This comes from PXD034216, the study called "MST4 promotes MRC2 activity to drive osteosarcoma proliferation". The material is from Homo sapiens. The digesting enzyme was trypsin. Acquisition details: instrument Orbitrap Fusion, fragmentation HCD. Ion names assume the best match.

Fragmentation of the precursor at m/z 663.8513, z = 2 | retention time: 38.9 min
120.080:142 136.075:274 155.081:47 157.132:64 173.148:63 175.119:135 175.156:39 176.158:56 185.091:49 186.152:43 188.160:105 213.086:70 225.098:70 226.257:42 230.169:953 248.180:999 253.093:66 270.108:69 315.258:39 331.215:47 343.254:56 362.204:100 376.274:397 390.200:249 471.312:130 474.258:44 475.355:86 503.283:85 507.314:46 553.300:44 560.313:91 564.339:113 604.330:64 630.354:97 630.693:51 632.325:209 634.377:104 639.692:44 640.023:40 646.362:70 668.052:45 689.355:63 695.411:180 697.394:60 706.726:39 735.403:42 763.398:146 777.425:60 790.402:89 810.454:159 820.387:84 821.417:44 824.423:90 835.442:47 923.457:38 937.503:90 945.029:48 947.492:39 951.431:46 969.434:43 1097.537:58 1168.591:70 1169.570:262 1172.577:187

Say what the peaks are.
376.274: y1 +K(+229.16)
507.314: y2 +M
564.339: y3 +G
824.423: y5 +EM
937.503: y6 +L
390.200: b1 +(+229.16)-C(+57.02)
503.283: b2 +L
632.325: b3 +E
820.387: b5 +MG
951.431: b6 +M
362.204: a1
604.330: a3
230.169: whole tag

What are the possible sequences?
(+229.16)-C(+57.02)LEMGMK(+229.16)
Probability: 0.99

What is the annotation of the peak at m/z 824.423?
The peak at m/z 824.423 belongs to y5, i.e. the last 5 residues (EMGMK), charge 1+.

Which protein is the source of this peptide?
Nuclear receptor subfamily 2 group C member 2 (NR2C2, P49116), residues 177 to 183.